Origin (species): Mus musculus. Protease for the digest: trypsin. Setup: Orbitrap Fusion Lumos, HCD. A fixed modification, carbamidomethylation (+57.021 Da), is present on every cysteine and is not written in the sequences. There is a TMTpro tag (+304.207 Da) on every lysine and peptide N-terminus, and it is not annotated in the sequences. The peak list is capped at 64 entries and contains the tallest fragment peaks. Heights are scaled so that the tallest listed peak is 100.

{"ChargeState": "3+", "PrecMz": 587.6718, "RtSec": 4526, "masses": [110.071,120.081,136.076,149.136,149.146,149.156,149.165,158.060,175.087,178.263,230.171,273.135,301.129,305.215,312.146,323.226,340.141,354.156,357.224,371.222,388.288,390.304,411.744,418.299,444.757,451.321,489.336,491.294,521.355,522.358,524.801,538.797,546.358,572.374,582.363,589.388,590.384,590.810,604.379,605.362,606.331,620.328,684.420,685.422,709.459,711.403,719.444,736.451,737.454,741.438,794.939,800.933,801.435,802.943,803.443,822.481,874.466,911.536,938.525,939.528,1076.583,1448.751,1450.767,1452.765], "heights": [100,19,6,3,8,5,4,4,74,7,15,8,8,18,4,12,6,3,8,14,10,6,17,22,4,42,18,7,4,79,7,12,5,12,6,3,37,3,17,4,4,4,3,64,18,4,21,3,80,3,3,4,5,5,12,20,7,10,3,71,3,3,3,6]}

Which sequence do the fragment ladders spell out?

The precursor, m/z 587.6718 with charge state 3+, has neutral mass 1759.994 Da.

Starting from water plus a proton (19.018), the y series reads from the C-terminus:
y1 451.321: +432.303 = K(+304.21)
y2 522.358: +71.037 = A
y3 685.422: +163.064 = Y
y4 822.481: +137.059 = H
Gap between the last y ion and the whole peptide (MH+): 938.52 = a stretch of undetermined residues

Reading the b ions from the N-terminus, with a proton (1.007) as the start:
b1 418.299: +417.292 = L/I with the terminal +304.21
b2 489.336: +71.037 = A
b3 590.384: +101.048 = T
b4 737.454: +147.070 = F
b? 939.528: +202.074 = possibly A + M, or D + S
b? 1076.583: +137.055 = H
What is left from the last b ion to MH+ less water: 666.41 = a stretch of undetermined residues

Partial sequence: LATF{202.074}HYAK. Read L as L or I.

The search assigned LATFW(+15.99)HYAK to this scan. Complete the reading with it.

- W(+15.99): calculated 202.074, observed 202.074
Calculated mass 1759.991 Da; observed 1759.994 Da.

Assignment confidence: probable, 90%
Ions assigned:
mz,ion
110.071,Imm-H
737.454,b4
522.358,y2
939.528,b5
685.422,y3
451.321,y1
590.384,b3
418.299,b1
719.444,b4-H2O
822.481,y4
120.081,Imm-F
489.336,b2
709.459,a4
305.215,intact tag
411.744,y4++
572.374,b3-H2O
538.797,b6++
911.536,a5
301.129,internal HY
273.135,internal HY-CO
340.141,internal W(+15.99)H
136.076,Imm-Y
390.304,a1
620.328,b7++
312.146,internal W(+15.99)H-CO
1076.583,b6